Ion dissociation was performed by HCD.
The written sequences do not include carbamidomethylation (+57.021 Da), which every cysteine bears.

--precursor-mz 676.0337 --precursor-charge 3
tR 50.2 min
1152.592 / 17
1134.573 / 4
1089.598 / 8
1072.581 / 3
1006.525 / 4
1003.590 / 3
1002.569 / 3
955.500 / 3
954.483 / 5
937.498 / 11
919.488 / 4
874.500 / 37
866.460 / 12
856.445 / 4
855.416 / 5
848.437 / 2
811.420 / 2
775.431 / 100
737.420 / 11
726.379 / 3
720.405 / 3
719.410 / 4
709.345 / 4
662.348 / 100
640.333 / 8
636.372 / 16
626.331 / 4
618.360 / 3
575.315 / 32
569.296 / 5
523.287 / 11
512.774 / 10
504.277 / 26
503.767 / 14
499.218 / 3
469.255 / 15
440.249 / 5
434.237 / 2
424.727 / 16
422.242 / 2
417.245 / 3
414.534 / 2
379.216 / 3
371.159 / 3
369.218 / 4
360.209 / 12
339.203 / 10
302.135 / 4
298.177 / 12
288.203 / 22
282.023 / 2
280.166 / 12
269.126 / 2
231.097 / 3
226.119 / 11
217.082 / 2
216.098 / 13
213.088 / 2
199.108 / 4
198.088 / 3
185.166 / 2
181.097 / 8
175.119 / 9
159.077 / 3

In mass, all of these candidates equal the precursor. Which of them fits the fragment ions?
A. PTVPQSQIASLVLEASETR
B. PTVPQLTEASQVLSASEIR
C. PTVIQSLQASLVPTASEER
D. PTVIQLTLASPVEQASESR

B, namely PTVPQLTEASQVLSASEIR. Ion matches (b and y): 4 for A, 17 for B, 3 for C and 3 for D.

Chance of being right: 99%
Interpreted peaks: y6 = 662.348 | y7 = 775.431 | y8 = 874.500 | y5 = 575.315 | y4 = 504.277 | y2 = 288.203 | b11 = 1152.592 | b6 = 636.372 | int(SQ) = 216.098 | b3-H2O = 280.166 | b8 = 866.460 | b3 = 298.177 | b9 = 937.498 | b7 = 737.420 | int(PQ) = 226.119 | b5 = 523.287 | int(PQL) = 339.203 | y1 = 175.119 | b2-H2O = 181.097 | y10 = 1089.598 | int(PQLTEA) = 640.333 | int(PQLT) = 440.249 | int(PQLTE) = 569.296 | y16-NH3(2+) = 856.445 | int(TEA) = 302.135 | b11-H2O = 1134.573 | b9-H2O = 919.488 | b10-H2O = 1006.525 | b7-H2O = 719.410 | b2 = 199.108 | y3 = 417.245 | int(TE) = 231.097 | b6-H2O = 618.360 | int(AS) = 159.077 | int(SQ-H2O) = 198.088 | y7-H2O(2+) = 379.216 | int(TE-H2O) = 213.088 | int(SE) = 217.082